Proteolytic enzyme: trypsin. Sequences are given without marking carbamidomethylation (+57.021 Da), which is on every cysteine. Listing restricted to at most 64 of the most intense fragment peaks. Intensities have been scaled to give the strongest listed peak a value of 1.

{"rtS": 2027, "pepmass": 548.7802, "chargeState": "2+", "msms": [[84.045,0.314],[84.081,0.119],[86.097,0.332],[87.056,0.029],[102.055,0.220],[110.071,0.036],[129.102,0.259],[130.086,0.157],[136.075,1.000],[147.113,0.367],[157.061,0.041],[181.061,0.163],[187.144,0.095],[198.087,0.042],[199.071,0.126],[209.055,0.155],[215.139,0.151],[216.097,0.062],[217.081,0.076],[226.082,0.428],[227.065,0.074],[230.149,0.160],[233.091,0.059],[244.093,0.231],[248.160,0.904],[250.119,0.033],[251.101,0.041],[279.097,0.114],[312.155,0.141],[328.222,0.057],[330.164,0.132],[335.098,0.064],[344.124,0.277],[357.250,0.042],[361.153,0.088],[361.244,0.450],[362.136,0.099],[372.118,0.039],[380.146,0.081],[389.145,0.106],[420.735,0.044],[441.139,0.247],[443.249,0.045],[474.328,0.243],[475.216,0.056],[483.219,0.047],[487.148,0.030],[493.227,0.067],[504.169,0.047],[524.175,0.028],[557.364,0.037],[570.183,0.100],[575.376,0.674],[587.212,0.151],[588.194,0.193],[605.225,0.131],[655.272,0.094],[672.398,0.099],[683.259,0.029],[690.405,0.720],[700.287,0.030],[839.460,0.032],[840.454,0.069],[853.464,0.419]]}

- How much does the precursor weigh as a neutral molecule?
  (m/z − 1.00728) × 2 = 1095.546 Da.

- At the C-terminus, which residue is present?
  Lysine, i.e. K.

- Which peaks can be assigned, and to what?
  immonium E-H2O	84.045
immonium K-NH3	84.081
immonium L/I	86.097
immonium N	87.056
a1	102.055
y1-H2O	129.102
y1-NH3	130.086
immonium Y	136.075
y1	147.113
TL-CO internal	187.144
DT-H2O internal	199.071
TL internal	215.139
a2	216.097
DT internal	217.081
b2-H2O	226.082
b2-NH3	227.065
y2-H2O	230.149
b2	244.093
y2	248.160
YD-CO internal	251.101
YD internal	279.097
DTL-H2O internal	312.155
TLI internal	328.222
DTL internal	330.164
y3	361.244
YDT-H2O internal	362.136
YDT internal	380.146
b3-H2O	389.145
DTLI internal	443.249
y4	474.328
YDTL internal	493.227
b4-H2O	504.169
y5-H2O	557.364
y5	575.376
b5-H2O	605.225
y6-H2O	672.398
y6	690.405
y7	853.464

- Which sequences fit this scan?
  ENYDTLITK
Confidence in the match: 0.99
Competing matches: nothing close

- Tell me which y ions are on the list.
  y1, y2, y3, y4, y5, y6 and y7.